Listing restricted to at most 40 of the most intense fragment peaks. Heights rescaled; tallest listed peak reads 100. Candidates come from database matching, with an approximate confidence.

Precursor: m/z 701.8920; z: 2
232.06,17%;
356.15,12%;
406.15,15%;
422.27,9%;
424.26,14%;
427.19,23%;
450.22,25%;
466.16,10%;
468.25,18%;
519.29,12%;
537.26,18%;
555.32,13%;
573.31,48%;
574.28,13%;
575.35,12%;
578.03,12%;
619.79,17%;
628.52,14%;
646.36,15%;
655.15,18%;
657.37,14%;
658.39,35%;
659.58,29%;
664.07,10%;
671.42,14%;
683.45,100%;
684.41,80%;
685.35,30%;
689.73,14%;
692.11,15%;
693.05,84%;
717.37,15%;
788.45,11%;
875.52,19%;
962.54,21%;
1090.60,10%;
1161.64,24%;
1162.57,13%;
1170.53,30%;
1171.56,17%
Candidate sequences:
1) KLAQSSAAAASEIR	0.99
Modified residues: none | Formula: C58H103N19O21 | Calculated mass: 1401.7576 Da | Mass error: +8.4 ppm | Explained intensity: 30% | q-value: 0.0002 | Precursor neutral mass: 1401.769 Da
What each peak is: 575.35 is y5 | 646.36 is y6 | 717.37 is y7 | 788.45 is y8 | 875.52 is y9 | 962.54 is y10 | 1090.60 is y11 | 1161.64 is y12 | 424.26 is b4-NH3 | 658.39 is a7 | 693.05 is precursor-H2O++ | 1162.57 is y12 M+1

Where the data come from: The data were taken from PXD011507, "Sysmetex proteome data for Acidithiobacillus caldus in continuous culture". Sample organism: Acidithiobacillus caldus. Sample details: strain: DSM 8584; genome: GCF_000175575.2; setting: axenic continuous culture, 38 °C; medium: Mackintosh basal salt medium with 5 mM potassium tetrathionate, pH 2.0. The digesting enzyme was trypsin. Acquired on LTQ Orbitrap Elite with CID. Fragment m/z values are accurate only to about 0.5.